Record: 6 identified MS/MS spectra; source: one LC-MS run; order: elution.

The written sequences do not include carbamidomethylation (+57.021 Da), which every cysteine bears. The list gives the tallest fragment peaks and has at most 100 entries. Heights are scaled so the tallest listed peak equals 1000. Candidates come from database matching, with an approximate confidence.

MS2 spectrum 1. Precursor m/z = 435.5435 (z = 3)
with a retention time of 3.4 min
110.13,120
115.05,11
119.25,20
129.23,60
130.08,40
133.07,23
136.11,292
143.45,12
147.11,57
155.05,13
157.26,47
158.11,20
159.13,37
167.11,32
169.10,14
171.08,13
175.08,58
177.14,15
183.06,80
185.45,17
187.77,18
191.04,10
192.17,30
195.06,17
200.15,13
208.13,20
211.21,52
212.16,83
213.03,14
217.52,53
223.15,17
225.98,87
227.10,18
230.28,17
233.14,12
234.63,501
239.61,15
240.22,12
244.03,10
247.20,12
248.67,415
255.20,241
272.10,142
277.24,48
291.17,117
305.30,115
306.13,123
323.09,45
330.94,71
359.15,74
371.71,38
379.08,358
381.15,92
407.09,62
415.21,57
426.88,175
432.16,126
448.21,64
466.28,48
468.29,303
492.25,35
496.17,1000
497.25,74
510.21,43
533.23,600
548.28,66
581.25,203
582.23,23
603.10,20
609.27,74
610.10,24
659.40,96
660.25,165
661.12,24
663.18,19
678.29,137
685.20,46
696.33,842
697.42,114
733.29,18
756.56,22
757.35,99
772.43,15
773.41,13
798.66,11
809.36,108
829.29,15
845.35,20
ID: DRSHIYTCPR, probability 99%
Precursor error: -0.4 ppm; Matched intensity: 53%; Backbone bonds with an ion: 6 of 9; Order not shown by the fragments: D1-S3, C8-P9
Ion assignments:
110.13  imm. H
136.11  imm. Y
175.08  y1
248.67  b4++
255.20  y2-NH3 or b2-NH3
272.10  y2 or b2
305.30  b5++
359.15  b3
432.16  y3
496.17  b4
497.25  b4 isotope
533.23  y4
609.27  b5
610.10  b5 isotope
678.29  y5-H2O
696.33  y5
697.42  y5 isotope
809.36  y6

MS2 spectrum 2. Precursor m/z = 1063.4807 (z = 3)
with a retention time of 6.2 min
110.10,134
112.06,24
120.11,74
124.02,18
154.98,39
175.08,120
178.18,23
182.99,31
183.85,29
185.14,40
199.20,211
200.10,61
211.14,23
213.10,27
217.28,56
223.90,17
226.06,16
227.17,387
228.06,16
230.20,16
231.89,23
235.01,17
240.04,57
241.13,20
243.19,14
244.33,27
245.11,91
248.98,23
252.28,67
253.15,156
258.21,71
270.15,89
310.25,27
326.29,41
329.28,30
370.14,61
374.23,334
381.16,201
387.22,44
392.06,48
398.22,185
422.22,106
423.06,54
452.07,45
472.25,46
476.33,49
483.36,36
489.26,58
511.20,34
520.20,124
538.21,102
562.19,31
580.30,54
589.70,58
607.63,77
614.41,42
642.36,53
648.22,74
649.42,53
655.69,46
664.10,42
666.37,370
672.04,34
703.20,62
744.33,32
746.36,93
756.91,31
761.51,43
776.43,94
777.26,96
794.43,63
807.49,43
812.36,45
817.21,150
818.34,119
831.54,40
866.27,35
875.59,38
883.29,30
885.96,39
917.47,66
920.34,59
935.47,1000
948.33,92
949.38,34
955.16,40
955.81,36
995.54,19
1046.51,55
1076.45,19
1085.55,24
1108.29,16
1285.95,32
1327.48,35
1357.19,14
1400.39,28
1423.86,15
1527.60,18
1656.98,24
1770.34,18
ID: LLVSM(+15.99)CQGNRDENQSINHQMAQEDAQR, probability 99%
Precursor error: +0.3 ppm; Matched intensity: 31%; Backbone bonds with an ion: 12 of 26; Order not shown by the fragments: S4-N9, R10-Q14, S15-I16, N17-H18, Q22-E23, A25-Q26
Ion assignments:
110.10  imm. H
175.08  y1
199.20  a2
227.17  b2
245.11  y4++
326.29  b3
374.23  y3
472.25  y4-NH3
489.26  y4
666.37  y17-H2O+++ or y17-NH3+++
746.36  y6
817.21  y7
948.33  y8
949.38  y8 isotope
1076.45  y9
1085.55  y18++
1327.48  y11
1527.60  y13

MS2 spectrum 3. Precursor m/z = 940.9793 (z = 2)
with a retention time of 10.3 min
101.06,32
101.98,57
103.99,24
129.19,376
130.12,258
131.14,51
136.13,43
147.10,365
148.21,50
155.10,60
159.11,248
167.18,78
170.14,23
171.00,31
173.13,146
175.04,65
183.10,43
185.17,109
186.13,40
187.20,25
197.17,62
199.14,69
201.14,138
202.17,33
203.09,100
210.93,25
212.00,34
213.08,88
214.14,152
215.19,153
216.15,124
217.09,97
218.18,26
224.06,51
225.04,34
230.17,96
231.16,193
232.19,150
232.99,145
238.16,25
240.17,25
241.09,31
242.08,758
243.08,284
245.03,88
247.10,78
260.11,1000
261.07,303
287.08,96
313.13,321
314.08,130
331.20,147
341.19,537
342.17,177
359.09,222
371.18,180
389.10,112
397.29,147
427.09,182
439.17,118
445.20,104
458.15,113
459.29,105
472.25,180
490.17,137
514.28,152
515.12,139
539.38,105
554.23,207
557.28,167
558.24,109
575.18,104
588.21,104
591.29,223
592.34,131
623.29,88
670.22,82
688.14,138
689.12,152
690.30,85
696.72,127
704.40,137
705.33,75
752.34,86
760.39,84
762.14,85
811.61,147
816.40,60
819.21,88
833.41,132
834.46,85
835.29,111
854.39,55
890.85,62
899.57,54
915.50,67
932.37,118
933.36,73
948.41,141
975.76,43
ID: TGTVMDTKVDELTTEIK, probability 99%
Precursor error: -0.4 ppm; Matched intensity: 39%; Backbone bonds with an ion: 8 of 16; Order not shown by the fragments: T1-G2, T3-V4, M5-V9, E15-I16
Ion assignments:
103.99  imm. M
129.19  y1-H2O
147.10  y1
159.11  b2
242.08  b3-H2O or y2-H2O
260.11  b3 or y2
331.20  a4
341.19  b4-H2O
359.09  b4
371.18  y3-H2O
389.10  y3
472.25  y4-H2O or b5-H2O
490.17  b5 or y4
591.29  y5
704.40  y6
705.33  y6 isotope
811.61  y14++ or b15++
833.41  y7
915.50  b9-H2O
948.41  y8

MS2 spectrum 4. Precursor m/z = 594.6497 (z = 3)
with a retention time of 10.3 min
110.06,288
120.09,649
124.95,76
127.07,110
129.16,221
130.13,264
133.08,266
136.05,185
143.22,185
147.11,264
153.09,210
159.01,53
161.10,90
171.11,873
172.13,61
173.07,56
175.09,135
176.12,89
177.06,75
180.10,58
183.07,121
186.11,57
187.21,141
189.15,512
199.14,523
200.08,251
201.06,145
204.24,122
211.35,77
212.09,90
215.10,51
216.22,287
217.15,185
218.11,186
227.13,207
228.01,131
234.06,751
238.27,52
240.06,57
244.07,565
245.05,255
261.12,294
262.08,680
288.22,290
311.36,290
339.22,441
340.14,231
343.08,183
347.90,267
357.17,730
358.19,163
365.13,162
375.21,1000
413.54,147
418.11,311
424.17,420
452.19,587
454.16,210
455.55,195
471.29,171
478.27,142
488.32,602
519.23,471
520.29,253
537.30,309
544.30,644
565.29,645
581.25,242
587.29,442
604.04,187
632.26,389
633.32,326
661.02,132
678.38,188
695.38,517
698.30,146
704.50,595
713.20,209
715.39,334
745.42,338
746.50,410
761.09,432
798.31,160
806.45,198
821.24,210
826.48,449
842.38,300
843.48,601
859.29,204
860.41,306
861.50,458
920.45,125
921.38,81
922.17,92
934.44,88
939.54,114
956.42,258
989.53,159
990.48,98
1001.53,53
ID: CTLSGGHLIQQVINGGK, probability 99%
Precursor error: +1.0 ppm; Matched intensity: 33%; Backbone bonds with an ion: 12 of 16; Order not shown by the fragments: C1-T2, L3-S4, H7-L8, I13-N14
Ion assignments:
110.06  imm. H
129.16  y1-H2O
130.13  y1-NH3
133.08  a1
147.11  y1
186.11  y2-H2O
204.24  y2
234.06  a2
261.12  y3
262.08  b2
375.21  y4 or b3
471.29  y5-NH3
488.32  y5
519.23  b5
587.29  y6
604.04  y11++
632.26  y12++
661.02  y13++
704.50  y14++ or b13++
715.39  y7
761.09  y15++
826.48  b8
843.48  y8
939.54  b9 or y9-NH3

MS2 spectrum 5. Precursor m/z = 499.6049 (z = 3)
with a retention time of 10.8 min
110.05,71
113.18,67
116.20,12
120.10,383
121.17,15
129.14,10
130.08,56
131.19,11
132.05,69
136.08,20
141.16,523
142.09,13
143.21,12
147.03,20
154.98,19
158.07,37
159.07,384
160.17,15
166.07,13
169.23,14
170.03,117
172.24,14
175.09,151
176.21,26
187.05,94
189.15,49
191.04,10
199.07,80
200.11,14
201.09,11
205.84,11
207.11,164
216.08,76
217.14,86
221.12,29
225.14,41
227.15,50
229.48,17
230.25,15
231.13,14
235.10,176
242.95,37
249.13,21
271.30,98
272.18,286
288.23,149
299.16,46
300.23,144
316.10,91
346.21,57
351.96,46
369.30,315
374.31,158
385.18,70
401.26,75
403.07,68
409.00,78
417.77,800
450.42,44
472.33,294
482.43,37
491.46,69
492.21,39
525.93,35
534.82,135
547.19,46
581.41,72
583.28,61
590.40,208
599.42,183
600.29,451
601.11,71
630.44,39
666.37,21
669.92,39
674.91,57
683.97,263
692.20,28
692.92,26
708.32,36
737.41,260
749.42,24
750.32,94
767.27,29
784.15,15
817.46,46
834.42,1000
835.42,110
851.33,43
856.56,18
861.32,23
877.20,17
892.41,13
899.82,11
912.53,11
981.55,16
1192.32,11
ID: IWESFPHQALLR, probability 99%
Precursor error: -0.5 ppm; Matched intensity: 58%; Backbone bonds with an ion: 9 of 11; Order not shown by the fragments: I1-W2, A9-L10
Ion assignments:
110.05  imm. H
120.10  imm. F
158.07  y1-NH3
159.07  imm. W
175.09  y1
272.18  a2
288.23  y2
300.23  b2
369.30  y6++
417.77  y7++
472.33  y4
491.46  y8++
534.82  y9++
590.40  y10-H2O++
599.42  y10++
600.29  y5
601.11  y5 isotope
737.41  y6
817.46  y7-NH3
834.42  y7
835.42  y7 isotope
981.55  y8

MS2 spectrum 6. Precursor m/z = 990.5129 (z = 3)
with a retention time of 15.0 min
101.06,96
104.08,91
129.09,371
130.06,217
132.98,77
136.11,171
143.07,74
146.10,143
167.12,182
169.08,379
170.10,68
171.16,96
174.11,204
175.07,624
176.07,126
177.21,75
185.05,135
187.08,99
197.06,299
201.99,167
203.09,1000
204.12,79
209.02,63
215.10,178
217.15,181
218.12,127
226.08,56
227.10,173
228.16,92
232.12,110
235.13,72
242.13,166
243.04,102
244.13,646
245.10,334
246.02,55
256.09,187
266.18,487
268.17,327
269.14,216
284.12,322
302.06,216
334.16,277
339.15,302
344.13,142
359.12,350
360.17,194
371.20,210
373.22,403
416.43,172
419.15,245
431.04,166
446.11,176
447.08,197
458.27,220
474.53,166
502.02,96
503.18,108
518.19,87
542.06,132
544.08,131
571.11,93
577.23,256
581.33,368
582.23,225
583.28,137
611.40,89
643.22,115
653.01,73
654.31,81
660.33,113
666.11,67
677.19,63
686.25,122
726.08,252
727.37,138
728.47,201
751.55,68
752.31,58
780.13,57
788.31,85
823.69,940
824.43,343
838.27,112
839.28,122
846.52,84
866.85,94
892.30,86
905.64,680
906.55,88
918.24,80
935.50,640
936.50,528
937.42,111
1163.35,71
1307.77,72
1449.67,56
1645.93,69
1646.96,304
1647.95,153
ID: M(+15.99)SVDQDWPSVYPVAAPFKPSAVPLPVR, probability 99%
Precursor error: +0.4 ppm; Matched intensity: 20%; Backbone bonds with an ion: 10 of 26; Order not shown by the fragments: M1-S2, D4-Q5, D6-Y11, P12-A15, P16-K18, P19-S20, A21-V22, P23-L24, P25-V26
Ion assignments:
136.11  imm. Y
175.07  y1
235.13  b2
256.09  y2-H2O
334.16  b3
371.20  y3
577.23  b5
581.33  y5
654.31  y12++
751.55  y7
823.69  y16++
935.50  y9
1307.77  y12
1645.93  y16

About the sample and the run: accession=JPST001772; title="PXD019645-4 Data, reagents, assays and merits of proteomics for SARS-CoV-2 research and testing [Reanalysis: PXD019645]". Peptides were produced with trypsin as the protease. The experiment used Orbitrap Fusion Lumos as its mass spectrometer. Fragment tolerance: 0.5 m/z.